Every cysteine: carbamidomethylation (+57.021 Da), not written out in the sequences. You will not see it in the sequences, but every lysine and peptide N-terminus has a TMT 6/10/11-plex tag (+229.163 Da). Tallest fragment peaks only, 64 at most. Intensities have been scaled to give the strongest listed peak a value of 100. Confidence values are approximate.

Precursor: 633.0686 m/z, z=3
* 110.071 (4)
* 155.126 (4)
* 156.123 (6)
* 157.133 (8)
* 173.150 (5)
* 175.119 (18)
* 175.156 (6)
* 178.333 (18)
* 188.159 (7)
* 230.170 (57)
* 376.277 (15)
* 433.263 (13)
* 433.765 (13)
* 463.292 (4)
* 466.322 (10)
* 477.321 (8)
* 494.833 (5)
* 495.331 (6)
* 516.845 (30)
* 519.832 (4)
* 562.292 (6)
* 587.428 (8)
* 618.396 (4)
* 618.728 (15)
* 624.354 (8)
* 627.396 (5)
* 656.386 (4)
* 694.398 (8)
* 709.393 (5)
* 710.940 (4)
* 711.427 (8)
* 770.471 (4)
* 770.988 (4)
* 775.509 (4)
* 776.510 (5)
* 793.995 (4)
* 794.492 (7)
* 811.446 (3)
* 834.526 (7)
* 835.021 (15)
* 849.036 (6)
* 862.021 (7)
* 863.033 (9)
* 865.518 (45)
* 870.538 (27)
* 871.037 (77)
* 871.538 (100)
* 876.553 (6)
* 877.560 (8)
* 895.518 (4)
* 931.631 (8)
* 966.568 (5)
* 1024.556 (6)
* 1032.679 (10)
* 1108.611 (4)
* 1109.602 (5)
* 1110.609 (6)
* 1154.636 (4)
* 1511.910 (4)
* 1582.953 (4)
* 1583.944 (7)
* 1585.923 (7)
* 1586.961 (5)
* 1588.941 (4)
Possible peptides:
#1 KYDTPKTK, very strong, 99%
Elemental formula: C76[13C]16H153N15[15N]4O22 | Mass error: -0.8 ppm | From protein: Translocon-associated protein subunit beta (SSR2, P43308) | Residues: 174-181 | Species: Homo sapiens | Residues the ladder does not order: Y2-D3, P5-K6
Interpreted peaks: {"intact tag": 230.170, "b(3)+": 865.518, "y(5)++": 516.845, "y(1)+": 376.277, "b(3)++ 13C": 433.765, "b(3)++": 433.263, "y(5)+": 1032.679, "y(4)++": 466.322, "b(1)+": 587.428, "y(4)+": 931.631, "y(2)+": 477.321, "b(4)+": 966.568, "p-NH3+++": 627.396, "b(6)++": 710.940}

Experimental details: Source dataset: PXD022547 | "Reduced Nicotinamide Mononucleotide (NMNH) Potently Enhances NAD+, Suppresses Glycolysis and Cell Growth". The sample was prepared from Homo sapiens. The sample: material: cultured cells. Proteolysis was carried out with trypsin. Acquisition: HCD on Orbitrap Fusion Lumos.